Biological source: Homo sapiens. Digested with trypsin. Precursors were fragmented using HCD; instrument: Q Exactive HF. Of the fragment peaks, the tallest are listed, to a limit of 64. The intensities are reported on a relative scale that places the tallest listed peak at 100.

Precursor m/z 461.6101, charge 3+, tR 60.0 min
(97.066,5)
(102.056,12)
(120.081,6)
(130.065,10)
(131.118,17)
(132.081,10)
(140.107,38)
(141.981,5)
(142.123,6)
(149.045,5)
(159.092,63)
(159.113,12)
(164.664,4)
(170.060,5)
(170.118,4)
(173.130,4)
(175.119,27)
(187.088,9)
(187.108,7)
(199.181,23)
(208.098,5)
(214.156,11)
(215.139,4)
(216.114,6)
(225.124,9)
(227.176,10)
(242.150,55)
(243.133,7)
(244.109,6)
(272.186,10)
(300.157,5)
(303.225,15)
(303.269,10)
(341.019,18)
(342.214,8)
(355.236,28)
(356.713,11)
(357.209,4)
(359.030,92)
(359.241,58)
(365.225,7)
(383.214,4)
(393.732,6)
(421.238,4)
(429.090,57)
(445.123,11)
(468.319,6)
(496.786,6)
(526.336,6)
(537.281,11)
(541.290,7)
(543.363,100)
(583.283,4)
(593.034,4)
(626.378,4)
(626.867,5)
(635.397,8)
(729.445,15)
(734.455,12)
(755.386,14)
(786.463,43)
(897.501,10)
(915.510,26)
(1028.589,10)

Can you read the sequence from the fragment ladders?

The precursor is at m/z 461.6101, its charge is 3+, and its neutral mass is 1381.808 Da.

The y ladder begins at 19.018 (water plus a proton) and is read from the C-terminus:
y1 175.119: +156.101 = R
y 359.241: +184.122 = a mass that would fit A + L/I
y 543.363: +184.122 = a mass that would fit A + L/I
y 729.445: +186.082 = W
y 786.463: +57.018 = G
y 915.510: +129.047 = E
y 1028.589: +113.079 = L/I
From the last y ion up to MH+: 354.23 = unidentified residues

Take a proton (1.007) as the start and read the b series from the N-terminus:
b2 242.150: +241.143 = a mass that would fit L/I + Q
b3 355.236: +113.086 = L/I
b4 468.319: +113.083 = L/I

From these steps alone: {241.143}LLEGW{184.122}{184.122}R. Any L could be I.

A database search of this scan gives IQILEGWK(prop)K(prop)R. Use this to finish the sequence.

241.143: IQ, 241.143 by calculation
184.122: K(prop), 184.121 by calculation
184.122: K(prop), 184.121 by calculation
Peptide mass: 1381.808 Da (calculated).

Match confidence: 90%
Ions assigned:
m/z 543.363: y3
m/z 159.092: immonium W
m/z 359.241: y2
m/z 242.150: b2
m/z 786.463: y5
m/z 355.236: b3
m/z 175.119: y1
m/z 915.510: y6
m/z 199.181: internal-IL-CO
m/z 729.445: y4
m/z 102.056: immonium E
m/z 214.156: a2
m/z 356.713: y4-NH3 2+
m/z 227.176: internal-IL
m/z 272.186: y3 2+
m/z 1028.589: y7
m/z 897.501: y6-H2O
m/z 225.124: b2-NH3
m/z 342.214: y2-NH3
m/z 365.225: y4 2+
m/z 243.133: internal-LE
m/z 244.109: internal-GW
m/z 526.336: y3-NH3
m/z 216.114: internal-GW-CO
m/z 468.319: b4
m/z 393.732: y5 2+
m/z 300.157: internal-LEG
m/z 215.139: internal-LE-CO